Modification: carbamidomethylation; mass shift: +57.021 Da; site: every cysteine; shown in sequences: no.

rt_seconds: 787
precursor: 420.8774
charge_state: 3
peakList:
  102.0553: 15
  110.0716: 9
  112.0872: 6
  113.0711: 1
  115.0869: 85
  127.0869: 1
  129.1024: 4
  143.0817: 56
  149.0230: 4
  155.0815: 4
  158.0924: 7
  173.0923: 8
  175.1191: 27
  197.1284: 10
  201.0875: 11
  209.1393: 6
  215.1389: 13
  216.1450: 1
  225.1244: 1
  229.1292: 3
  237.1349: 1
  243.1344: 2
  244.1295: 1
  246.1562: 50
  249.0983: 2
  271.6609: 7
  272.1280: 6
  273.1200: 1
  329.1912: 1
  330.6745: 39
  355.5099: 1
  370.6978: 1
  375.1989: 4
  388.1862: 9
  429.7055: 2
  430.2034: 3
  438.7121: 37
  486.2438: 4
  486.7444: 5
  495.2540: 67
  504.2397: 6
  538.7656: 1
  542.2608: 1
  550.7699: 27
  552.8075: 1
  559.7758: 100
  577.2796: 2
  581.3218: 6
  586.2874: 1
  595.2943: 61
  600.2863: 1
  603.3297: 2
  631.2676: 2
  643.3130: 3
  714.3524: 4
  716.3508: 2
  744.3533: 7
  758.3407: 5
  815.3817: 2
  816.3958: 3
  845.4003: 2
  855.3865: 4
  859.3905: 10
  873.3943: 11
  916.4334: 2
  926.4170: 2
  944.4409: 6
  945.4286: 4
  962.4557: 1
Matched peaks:
| m/z | ion |
|---|---|
| 175.1191 | y1 +R |
| 246.1562 | y2 +A |
| 375.1989 | y3 +E |
| 504.2397 | y4 +E |
| 330.6745 | y5 2+ +R |
| 388.1862 | y6 2+ +D |
| 438.7121 | y7 2+ +T |
| 495.2540 | y8 2+ +L |
| 559.7758 | y9 2+ +E |
| 595.2943 | y10 2+ +A |
| 143.0817 | b2 +AA |
| 158.0924 | y1-NH3 |
| 229.1292 | y2-NH3 |
| 643.3130 | y5-NH3 |
| 758.3407 | y6-NH3 |
| 859.3905 | y7-NH3 |
| 429.7055 | y7-H2O 2+ |
| 430.2034 | y7-NH3 2+ |
| 486.2438 | y8-H2O 2+ |
| 486.7444 | y8-NH3 2+ |
| 550.7699 | y9-H2O 2+ |
| 586.2874 | y10-H2O 2+ |
| 115.0869 | a2 |
| 244.1295 | a3 |
| 173.0923 | AE-CO internal |
| 197.1284 | LT-H2O internal |
| 201.0875 | AE internal |
| 215.1389 | LT internal |
| 225.1244 | EL-H2O internal |
| 243.1344 | EL internal |
| 102.0553 | imm(E) |
| 112.0872 | imm(R-NH3) |
Rank 1: AAELTDREEAR
Confidence: 99%
Modifications: none
Calculated mass: 1259.6106 Da
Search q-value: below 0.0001
Protein match: Glutamate-1-semialdehyde aminotransferase (Aminomutase), PLP-dependent (FRAAL6024, Q0RD26)
Protein positions: 20-30
Organism: Frankia alni
Neutral mass: 1259.610 Da
Order taken from the database: none

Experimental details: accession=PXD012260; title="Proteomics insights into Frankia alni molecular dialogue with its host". Sample origin: Frankia alni ACN14a. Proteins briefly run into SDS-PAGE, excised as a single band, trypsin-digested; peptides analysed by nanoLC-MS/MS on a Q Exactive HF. Conditions of this sample: strain: ACN14a. The digesting enzyme was trypsin.